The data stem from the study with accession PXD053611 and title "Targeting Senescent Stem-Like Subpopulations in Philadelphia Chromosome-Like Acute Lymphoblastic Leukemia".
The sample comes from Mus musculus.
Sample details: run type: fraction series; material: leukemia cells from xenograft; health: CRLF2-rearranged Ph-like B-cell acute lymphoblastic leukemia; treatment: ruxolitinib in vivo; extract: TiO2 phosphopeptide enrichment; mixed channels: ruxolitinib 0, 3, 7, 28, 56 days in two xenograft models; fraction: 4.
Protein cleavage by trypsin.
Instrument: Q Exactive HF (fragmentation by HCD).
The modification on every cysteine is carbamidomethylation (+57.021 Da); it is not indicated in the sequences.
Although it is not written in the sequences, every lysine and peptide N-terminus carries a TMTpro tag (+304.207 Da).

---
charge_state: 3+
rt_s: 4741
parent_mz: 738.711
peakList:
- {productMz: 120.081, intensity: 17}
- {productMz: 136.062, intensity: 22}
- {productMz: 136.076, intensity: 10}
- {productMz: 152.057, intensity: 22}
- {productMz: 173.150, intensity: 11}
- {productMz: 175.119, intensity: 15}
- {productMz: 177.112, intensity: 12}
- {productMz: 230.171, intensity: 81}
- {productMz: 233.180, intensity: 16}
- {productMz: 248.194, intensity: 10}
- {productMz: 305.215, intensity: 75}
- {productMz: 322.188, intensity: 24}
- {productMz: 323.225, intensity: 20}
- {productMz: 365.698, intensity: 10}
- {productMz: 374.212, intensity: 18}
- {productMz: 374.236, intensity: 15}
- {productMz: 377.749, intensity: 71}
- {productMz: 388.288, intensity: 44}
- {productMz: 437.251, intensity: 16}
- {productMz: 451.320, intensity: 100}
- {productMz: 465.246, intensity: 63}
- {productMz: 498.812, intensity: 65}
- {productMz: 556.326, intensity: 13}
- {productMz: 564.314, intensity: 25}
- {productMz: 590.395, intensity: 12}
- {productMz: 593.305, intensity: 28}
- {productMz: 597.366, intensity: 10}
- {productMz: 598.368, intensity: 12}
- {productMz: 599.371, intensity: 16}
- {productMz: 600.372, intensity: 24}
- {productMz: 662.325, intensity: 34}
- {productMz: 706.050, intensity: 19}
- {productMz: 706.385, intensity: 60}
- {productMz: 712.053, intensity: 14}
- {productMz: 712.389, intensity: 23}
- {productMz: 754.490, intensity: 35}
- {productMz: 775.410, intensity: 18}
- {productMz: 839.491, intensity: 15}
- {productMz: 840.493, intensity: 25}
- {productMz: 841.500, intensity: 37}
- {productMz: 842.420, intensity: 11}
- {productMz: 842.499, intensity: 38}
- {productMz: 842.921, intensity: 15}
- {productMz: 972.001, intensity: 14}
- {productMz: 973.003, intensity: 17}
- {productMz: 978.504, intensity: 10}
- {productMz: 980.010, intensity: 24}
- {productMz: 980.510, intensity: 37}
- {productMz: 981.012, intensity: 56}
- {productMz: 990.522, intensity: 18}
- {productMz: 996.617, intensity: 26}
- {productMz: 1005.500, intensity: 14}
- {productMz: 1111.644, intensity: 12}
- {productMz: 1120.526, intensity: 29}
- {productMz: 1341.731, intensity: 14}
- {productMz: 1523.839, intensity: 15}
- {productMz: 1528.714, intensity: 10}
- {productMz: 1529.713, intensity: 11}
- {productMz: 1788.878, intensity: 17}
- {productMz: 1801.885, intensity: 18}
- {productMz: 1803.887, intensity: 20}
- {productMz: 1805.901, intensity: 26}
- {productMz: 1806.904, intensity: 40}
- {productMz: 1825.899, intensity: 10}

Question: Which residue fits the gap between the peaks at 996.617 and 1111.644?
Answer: The gap is 115.027, which matches aspartate (D), residue mass 115.027.

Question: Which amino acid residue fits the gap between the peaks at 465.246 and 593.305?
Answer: The residue mass of glutamine (Q) is 128.059, which matches the gap of 128.059.

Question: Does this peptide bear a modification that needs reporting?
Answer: Yes, it carries phosphorylation on S3.

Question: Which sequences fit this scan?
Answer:
  CQS[Phospho]LTEDLEFRK	secure

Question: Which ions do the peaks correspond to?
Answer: 451.320 = y1, 754.490 = y3, 377.749 = y3^2, 996.617 = y5, 498.812 = y5^2, 1111.644 = y6, 556.326 = y6^2, 1341.731 = y8, 465.246 = b1, 593.305 = b2, 590.395 = y2-NH3, 1523.839 = y10-H3PO4, 662.325 = b3-H3PO4, 775.410 = b4-H3PO4, 1005.500 = b6-H3PO4, 1120.526 = b7-H3PO4, 437.251 = a1, 706.050 = prec-H3PO4^3, 120.081 = immonium F, 305.215 = intact tag

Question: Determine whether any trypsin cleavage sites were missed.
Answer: Count: 1. Location: after R11.

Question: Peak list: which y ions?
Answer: y1, y3, y5, y6 and y8.

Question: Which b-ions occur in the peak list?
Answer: b1 and b2.

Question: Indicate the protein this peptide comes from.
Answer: Lamin-B1 (Lmnb1, P14733), residues 199 to 210.